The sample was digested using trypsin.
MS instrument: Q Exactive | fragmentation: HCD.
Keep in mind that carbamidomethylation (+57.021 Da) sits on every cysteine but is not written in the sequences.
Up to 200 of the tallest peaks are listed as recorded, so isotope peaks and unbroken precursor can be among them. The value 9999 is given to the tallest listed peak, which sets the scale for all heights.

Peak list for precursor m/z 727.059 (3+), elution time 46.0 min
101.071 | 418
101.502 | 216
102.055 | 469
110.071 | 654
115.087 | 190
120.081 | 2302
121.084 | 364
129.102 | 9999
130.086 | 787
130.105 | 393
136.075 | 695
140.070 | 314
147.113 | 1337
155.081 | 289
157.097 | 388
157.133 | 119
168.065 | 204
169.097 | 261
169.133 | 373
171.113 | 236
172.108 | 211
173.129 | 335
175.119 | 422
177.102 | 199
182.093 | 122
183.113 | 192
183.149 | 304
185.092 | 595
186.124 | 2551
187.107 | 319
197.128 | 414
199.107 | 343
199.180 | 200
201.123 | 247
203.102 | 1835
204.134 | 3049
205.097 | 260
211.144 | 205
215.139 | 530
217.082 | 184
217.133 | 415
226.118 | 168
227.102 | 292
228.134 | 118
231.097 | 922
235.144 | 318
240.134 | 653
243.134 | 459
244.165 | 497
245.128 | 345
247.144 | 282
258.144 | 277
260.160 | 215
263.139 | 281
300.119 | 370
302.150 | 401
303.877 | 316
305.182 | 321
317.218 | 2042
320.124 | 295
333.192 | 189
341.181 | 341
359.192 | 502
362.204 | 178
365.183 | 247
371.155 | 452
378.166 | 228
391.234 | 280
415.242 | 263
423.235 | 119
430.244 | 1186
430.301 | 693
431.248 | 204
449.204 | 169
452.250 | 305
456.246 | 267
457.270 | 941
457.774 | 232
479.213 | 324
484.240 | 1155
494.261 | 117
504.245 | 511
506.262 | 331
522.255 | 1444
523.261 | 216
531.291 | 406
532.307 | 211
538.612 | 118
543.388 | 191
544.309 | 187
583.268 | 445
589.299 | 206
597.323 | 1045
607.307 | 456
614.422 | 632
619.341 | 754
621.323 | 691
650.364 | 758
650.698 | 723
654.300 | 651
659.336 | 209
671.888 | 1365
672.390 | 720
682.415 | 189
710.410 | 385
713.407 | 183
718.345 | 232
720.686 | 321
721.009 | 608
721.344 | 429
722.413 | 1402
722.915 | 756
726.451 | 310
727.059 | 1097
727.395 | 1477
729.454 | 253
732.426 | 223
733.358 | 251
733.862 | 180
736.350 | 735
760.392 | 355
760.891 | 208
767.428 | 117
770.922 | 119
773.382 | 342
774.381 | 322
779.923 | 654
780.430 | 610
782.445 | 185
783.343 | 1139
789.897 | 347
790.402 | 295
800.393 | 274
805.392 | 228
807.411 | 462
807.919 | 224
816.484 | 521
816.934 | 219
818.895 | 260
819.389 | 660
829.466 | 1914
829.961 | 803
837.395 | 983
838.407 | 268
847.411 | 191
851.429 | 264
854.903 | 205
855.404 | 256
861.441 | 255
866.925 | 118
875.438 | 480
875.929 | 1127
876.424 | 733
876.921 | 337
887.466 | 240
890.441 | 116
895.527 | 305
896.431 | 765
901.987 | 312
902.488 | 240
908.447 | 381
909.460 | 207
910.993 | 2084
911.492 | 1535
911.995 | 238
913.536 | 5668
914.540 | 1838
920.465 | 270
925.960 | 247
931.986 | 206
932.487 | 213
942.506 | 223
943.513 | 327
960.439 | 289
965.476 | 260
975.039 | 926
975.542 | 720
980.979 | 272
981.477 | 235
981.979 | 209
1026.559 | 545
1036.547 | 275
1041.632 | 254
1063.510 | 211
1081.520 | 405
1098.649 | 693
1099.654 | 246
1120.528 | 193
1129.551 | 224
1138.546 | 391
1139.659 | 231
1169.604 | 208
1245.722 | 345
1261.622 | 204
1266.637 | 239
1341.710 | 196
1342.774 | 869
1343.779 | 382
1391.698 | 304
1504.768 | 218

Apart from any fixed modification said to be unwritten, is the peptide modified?
No, there is none to report.

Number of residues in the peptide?
20 residues.

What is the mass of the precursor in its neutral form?
Evaluating 3 × (m/z − 1.00728) gives 2178.155 Da.

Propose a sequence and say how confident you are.
TEKYVDTPFGKPSDALILGK 0.99

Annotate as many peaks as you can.
102.055  imm E
120.081  imm F
121.084  imm F M+1
129.102  y1-H2O
130.086  y1-NH3
130.105  y1-H2O M+1
136.075  imm Y
147.113  y1
157.097  int. PS-CO
171.113  int. LG
177.102  int. FG-CO
185.092  int. PS
186.124  y2-H2O
187.107  y2-NH3
199.107  int. TP
203.102  a2
204.134  y2
205.097  int. FG
217.082  int. DT
217.133  int. PF-CO
231.097  b2
235.144  int. YV-CO
240.134  int. EK-H2O
245.128  int. PF
258.144  int. EK
263.139  int. YV
300.119  int. PSD
302.150  int. PFG
317.218  y3
333.192  int. FGK
341.181  b3-H2O
359.192  b3
371.155  int. PSDA
378.166  int. YVD
391.234  int. KYV
430.244  int. PFGK
430.301  y4
431.248  int. PFGK M+1
457.270  y9++
457.774  y9++ M+1
479.213  int. YVDT
484.240  int. PSDAL
494.261  a4
504.245  b4-H2O
506.262  int. KYVD
522.255  b4
523.261  b4 M+1
543.388  y5
597.323  int. PSDALI
614.422  y6
621.323  b5
650.364  y18+++
650.698  y18+++ M+1
671.888  y13++
672.390  y13++ M+1
713.407  y14-H2O++
718.345  b6-H2O
722.413  y14++
722.915  y14++ M+1
727.059  precursor+++
727.395  precursor+++ M+1
729.454  y7
736.350  b6
770.922  y15-H2O++
779.923  y15++
780.430  y15++ M+1
816.484  y8
818.895  b15++
819.389  b7-H2O
829.466  y16++
829.961  y16++ M+1
837.395  b7
866.925  b16-NH3++
875.438  b16++
895.527  y9-H2O
901.987  y17-H2O++
902.488  y17-H2O++ M+1
910.993  y17++
911.492  y17++ M+1
911.995  y17++ M+2
913.536  y9
914.540  y9 M+1
931.986  b17++
932.487  b17++ M+1
975.039  y18++
975.542  y18++ M+1
1041.632  y10
1063.510  b9-H2O
1081.520  b9
1098.649  y11
1099.654  y11 M+1
1120.528  b10-H2O
1138.546  b10
1245.722  y12
1266.637  b11
1342.774  y13
1343.779  y13 M+1